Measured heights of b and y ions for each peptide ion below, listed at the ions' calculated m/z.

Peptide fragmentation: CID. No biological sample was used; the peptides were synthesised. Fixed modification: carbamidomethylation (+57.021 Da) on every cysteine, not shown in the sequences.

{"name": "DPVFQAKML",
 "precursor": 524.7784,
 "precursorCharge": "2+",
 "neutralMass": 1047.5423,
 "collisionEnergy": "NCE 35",
 "ions": [[213.09, 6, "b2"], [263.14, 25, "y2"], [312.16, 29, "b3"], [369.20, 4, "y6++"], [391.24, 12, "y3"], [393.71, 25, "b7++"], [418.74, 14, "y7++"], [459.22, 95, "b4"], [459.23, 95, "b8++"], [462.27, 59, "y4"], [467.26, 37, "y8++"], [587.28, 100, "b5"], [590.33, 33, "y5"], [658.32, 30, "b6"], [737.40, 69, "y6"], [786.41, 59, "b7"], [836.47, 11, "y7"], [917.45, 66, "b8"], [933.52, 1, "y8"]]}

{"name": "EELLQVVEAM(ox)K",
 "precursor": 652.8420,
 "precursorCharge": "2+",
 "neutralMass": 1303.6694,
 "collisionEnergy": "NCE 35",
 "ions": [[259.09, 8, "b2"], [294.15, 5, "y2"], [297.15, 1, "y5++"], [365.19, 22, "y3"], [372.18, 14, "b3"], [410.72, 2, "y7++"], [467.26, 43, "y8++"], [485.26, 11, "b4"], [494.23, 100, "y4"], [523.80, 10, "y9++"], [588.32, 1, "y10++"], [593.30, 96, "y5"], [613.32, 13, "b5"], [692.36, 84, "y6"], [712.39, 21, "b6"], [811.46, 28, "b7"], [820.42, 80, "y7"], [933.51, 24, "y8"], [940.50, 10, "b8"], [1011.54, 3, "b9"], [1046.59, 15, "y9"], [1158.57, 11, "b10"], [1175.63, 1, "y10"]]}

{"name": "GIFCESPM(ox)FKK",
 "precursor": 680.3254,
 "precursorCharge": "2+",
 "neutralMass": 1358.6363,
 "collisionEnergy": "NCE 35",
 "ions": [[275.21, 4, "y2"], [318.18, 4, "b3"], [333.69, 1, "y5++"], [377.20, 1, "y6++"], [422.28, 5, "y3"], [441.72, 1, "y7++"], [478.21, 3, "b4"], [521.74, 21, "y8++"], [569.31, 3, "y4"], [595.27, 100, "y9++"], [607.25, 7, "b5"], [607.27, 7, "b10++"], [651.81, 4, "y10++"], [666.36, 22, "y5"], [694.29, 2, "b6"], [753.40, 33, "y6"], [791.34, 1, "b7"], [882.44, 22, "y7"], [938.37, 2, "b8"], [1042.47, 21, "y8"], [1085.44, 5, "b9"], [1189.54, 9, "y9"], [1213.54, 5, "b10"]]}

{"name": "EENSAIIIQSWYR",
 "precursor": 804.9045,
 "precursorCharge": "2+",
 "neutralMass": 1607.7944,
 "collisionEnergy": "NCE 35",
 "ions": [[259.09, 4, "b2"], [338.18, 12, "y2"], [373.14, 1, "b3"], [460.17, 1, "b4"], [483.26, 1, "y7++"], [524.26, 16, "y3"], [531.20, 11, "b5"], [575.32, 1, "y9++"], [611.29, 47, "y4"], [618.84, 1, "y10++"], [644.29, 22, "b6"], [675.86, 2, "y11++"], [739.35, 80, "y5"], [740.38, 40, "y12++"], [757.37, 22, "b7"], [852.44, 83, "y6"], [870.46, 14, "b8"], [965.52, 100, "y7"], [998.52, 17, "b9"], [1078.60, 49, "y8"], [1085.55, 8, "b10"], [1149.64, 8, "y9"], [1236.67, 5, "y10"], [1271.63, 4, "b11"], [1350.72, 3, "y11"], [1434.69, 3, "b12"], [1479.76, 1, "y12"]]}

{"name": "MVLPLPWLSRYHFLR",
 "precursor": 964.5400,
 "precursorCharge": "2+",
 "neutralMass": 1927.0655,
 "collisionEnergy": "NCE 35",
 "ions": [[288.20, 3, "y2"], [344.20, 6, "b3"], [435.27, 8, "y3"], [441.25, 10, "b4"], [546.31, 1, "y8++"], [554.34, 5, "b5"], [572.33, 22, "y4"], [597.35, 1, "b10++"], [639.35, 1, "y9++"], [651.39, 2, "b6"], [678.88, 2, "b11++"], [687.88, 35, "y10++"], [735.39, 32, "y5"], [744.42, 6, "y11++"], [747.41, 11, "b12++"], [792.94, 100, "y12++"], [820.94, 13, "b13++"], [837.47, 5, "b7"], [849.49, 42, "y13++"], [877.48, 11, "b14++"], [891.49, 6, "y6"], [899.02, 9, "y14++"], [950.55, 8, "b8"], [978.53, 3, "y7"], [1037.59, 2, "b9"], [1091.61, 4, "y8"], [1193.69, 14, "b10"], [1277.69, 3, "y9"], [1356.75, 11, "b11"], [1374.74, 18, "y10"], [1487.83, 1, "y11"], [1493.81, 8, "b12"], [1584.88, 9, "y12"], [1640.88, 7, "b13"], [1697.96, 1, "y13"], [1753.96, 32, "b14"], [1797.03, 1, "y14"]]}

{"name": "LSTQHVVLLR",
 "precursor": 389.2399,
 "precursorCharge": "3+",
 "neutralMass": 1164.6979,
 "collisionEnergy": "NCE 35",
 "ions": [[175.12, 1, "y1"], [201.12, 11, "b2"], [201.15, 11, "y3++"], [250.68, 1, "y4++"], [284.15, 2, "b5++"], [288.20, 1, "y2"], [300.22, 2, "y5++"], [302.17, 1, "b3"], [333.68, 3, "b6++"], [368.75, 4, "y6++"], [383.22, 1, "b7++"], [401.29, 7, "y3"], [430.23, 1, "b4"], [432.77, 4, "y7++"], [439.76, 1, "b8++"], [483.30, 67, "y8++"], [496.30, 1, "b9++"], [500.36, 9, "y4"], [526.81, 100, "y9++"], [567.29, 2, "b5"], [599.42, 2, "y5"], [666.36, 1, "b6"], [736.48, 2, "y6"], [765.43, 1, "b7"], [864.54, 1, "y7"], [878.51, 1, "b8"]]}

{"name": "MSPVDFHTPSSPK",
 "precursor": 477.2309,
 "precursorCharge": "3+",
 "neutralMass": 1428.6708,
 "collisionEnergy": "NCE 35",
 "ions": [[147.11, 1, "y1"], [166.10, 1, "y3++"], [219.08, 17, "b2"], [244.17, 1, "y2"], [258.14, 1, "y5++"], [308.67, 1, "y6++"], [316.13, 1, "b3"], [331.20, 1, "y3"], [377.20, 1, "y7++"], [407.68, 1, "b7++"], [415.20, 1, "b4"], [418.23, 1, "y4"], [450.73, 28, "y8++"], [458.21, 3, "b8++"], [508.25, 2, "y9++"], [515.28, 3, "y5"], [530.23, 6, "b5"], [550.25, 1, "b10++"], [557.78, 3, "y10++"], [593.76, 1, "b11++"], [606.31, 100, "y11++"], [616.33, 2, "y6"], [642.29, 1, "b12++"], [649.82, 30, "y12++"], [677.30, 1, "b6"], [753.39, 1, "y7"], [814.36, 1, "b7"], [900.46, 1, "y8"], [915.40, 1, "b8"], [1012.46, 1, "b9"], [1015.48, 1, "y9"]]}

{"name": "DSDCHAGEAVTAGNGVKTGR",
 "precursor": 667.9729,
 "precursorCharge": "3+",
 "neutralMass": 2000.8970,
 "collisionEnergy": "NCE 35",
 "ions": [[203.07, 1, "b2"], [232.14, 2, "y2"], [308.10, 1, "b5++"], [309.19, 5, "y6++"], [318.09, 2, "b3"], [333.19, 8, "y3"], [343.61, 2, "b6++"], [366.21, 9, "y7++"], [372.12, 1, "b7++"], [394.72, 17, "y8++"], [430.24, 14, "y9++"], [436.65, 1, "b8++"], [461.28, 30, "y4"], [472.16, 8, "b9++"], [478.12, 5, "b4"], [480.76, 23, "y10++"], [521.70, 8, "b10++"], [530.30, 12, "y11++"], [560.35, 13, "y5"], [565.82, 16, "y12++"], [572.22, 11, "b11++"], [607.74, 5, "b12++"], [615.18, 22, "b5"], [617.37, 26, "y6"], [636.25, 19, "b13++"], [658.85, 100, "y14++"], [686.22, 32, "b6"], [693.27, 1, "b14++"], [694.37, 78, "y15++"], [721.78, 13, "b15++"], [731.42, 15, "y7"], [743.24, 6, "b7"], [762.90, 50, "y16++"], [771.32, 17, "b16++"], [788.44, 38, "y8"], [835.37, 6, "b17++"], [842.91, 14, "y17++"], [859.47, 20, "y9"], [872.28, 13, "b8"], [885.89, 4, "b18++"], [900.43, 14, "y18++"], [914.40, 12, "b19++"], [943.32, 27, "b9"], [960.52, 31, "y10"], [1042.39, 23, "b10"], [1059.59, 3, "y11"], [1130.63, 1, "y12"], [1143.44, 5, "b11"], [1214.47, 3, "b12"], [1271.50, 2, "b13"], [1316.69, 1, "y14"], [1385.54, 2, "b14"], [1387.73, 1, "y15"], [1442.56, 1, "b15"], [1524.79, 1, "y16"], [1541.63, 1, "b16"]]}